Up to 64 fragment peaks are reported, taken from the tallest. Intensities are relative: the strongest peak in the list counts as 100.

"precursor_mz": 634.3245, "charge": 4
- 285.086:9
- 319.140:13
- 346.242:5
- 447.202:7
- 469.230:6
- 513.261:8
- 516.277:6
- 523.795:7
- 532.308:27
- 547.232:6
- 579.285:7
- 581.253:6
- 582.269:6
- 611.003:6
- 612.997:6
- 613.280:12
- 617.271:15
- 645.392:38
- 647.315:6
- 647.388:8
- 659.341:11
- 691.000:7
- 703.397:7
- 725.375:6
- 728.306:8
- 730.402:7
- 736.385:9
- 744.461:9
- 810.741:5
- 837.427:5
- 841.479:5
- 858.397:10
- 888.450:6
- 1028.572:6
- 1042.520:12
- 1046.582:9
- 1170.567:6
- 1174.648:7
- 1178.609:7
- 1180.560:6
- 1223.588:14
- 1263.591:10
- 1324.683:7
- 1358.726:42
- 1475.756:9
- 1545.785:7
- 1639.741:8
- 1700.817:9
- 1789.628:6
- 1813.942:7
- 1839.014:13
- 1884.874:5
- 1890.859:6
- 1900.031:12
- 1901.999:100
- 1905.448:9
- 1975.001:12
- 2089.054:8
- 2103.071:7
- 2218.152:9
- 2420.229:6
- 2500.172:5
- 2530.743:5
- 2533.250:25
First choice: NGFIQSLK(cm)DDPSQSTNVLGEAKK
Probability: 70%
Other possibilities: none
Observed mass: 2533.269 Da
Peak identities:
319.140: b3
346.242: y3
523.795: y10(2+)
532.308: y5
645.392: y6
647.315: b6
744.461: y7
841.479: y8-17
1028.572: y10-18
1046.582: y10
1174.648: y11
1358.726: y13
1975.001: y18
2103.071: y19
2420.229: y22

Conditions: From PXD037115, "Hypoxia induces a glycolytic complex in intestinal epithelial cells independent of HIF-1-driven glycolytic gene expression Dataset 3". Derived from Homo sapiens. Conditions of this sample: strain: Caco-2; material: cells. enzyme=trypsin. Instrument for these spectra: Q Exactive. These are deconvoluted peaks, so an ion of higher charge, the precursor included, can appear at its 1+ m/z.